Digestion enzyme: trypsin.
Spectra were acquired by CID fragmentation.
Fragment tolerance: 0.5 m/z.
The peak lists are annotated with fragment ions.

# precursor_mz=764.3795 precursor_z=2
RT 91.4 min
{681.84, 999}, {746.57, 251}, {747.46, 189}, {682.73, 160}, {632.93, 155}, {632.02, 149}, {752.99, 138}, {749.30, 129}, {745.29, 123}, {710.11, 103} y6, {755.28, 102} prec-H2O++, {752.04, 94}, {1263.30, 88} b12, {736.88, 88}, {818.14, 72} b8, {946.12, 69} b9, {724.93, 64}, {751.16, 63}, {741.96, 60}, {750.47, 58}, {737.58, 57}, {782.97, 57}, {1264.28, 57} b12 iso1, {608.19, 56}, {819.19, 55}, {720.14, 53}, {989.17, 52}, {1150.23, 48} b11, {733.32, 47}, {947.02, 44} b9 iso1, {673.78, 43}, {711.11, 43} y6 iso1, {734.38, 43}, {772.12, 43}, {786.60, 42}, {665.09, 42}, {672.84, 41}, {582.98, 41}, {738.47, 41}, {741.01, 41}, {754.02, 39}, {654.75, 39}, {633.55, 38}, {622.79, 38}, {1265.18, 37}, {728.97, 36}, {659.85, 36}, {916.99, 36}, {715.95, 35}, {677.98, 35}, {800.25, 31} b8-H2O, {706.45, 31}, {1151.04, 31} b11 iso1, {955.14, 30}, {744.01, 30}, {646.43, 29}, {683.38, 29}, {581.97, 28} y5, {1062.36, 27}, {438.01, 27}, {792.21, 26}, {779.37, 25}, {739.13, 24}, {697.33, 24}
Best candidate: LADSC[Carbamidomethyl]TGLQGFLVF (0.60)
Precursor neutral mass: 1526.744 Da